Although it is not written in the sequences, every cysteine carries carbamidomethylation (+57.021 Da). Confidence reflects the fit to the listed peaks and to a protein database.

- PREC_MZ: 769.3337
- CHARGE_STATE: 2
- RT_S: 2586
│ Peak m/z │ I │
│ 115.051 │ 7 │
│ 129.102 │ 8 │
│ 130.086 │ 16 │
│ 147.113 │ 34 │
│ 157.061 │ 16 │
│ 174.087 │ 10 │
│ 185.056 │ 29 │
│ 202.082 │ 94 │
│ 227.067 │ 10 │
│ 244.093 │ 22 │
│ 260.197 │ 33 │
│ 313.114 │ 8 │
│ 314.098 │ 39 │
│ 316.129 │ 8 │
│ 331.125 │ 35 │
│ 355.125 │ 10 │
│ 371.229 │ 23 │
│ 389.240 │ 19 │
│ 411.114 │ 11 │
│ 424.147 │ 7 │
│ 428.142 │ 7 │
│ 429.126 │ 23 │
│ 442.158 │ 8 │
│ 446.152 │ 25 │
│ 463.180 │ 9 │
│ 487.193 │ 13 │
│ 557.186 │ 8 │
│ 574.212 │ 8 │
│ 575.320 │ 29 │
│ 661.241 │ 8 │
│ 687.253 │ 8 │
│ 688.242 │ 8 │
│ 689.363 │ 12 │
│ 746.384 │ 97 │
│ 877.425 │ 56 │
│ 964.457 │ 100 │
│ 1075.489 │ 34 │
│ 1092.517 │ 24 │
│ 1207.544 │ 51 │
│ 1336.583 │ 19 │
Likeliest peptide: SNEDQSMGNWQ(deam)IK
Conf.: 99%
Share of listed intensity explained: 90%; Taxon: Homo sapiens; Stretches of unproven order: S1-N2
Fragment assignments:
129.102  y(1)-H2O
130.086  y(1)-NH3
147.113  y(1)
174.087  a(2)
185.056  b(2)-NH3
202.082  b(2)
244.093  int. NE
260.197  y(2)
313.114  b(3)-H2O
314.098  b(3)-NH3
316.129  int. WQ(deam)
331.125  b(3)
371.229  y(3)-H2O
389.240  y(3)
428.142  b(4)-H2O
429.126  b(4)-NH3
446.152  b(4)
487.193  int. GNWQ(deam)
557.186  b(5)-NH3
574.212  b(5)
575.320  y(4)
661.241  b(6)
689.363  y(5)
746.384  y(6)
877.425  y(7)
964.457  y(8)
1075.489  y(9)-NH3
1092.517  y(9)
1207.544  y(10)
1336.583  y(11)

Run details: Derived from Homo sapiens. The proteins were cleaved with trypsin. Frag. method: HCD.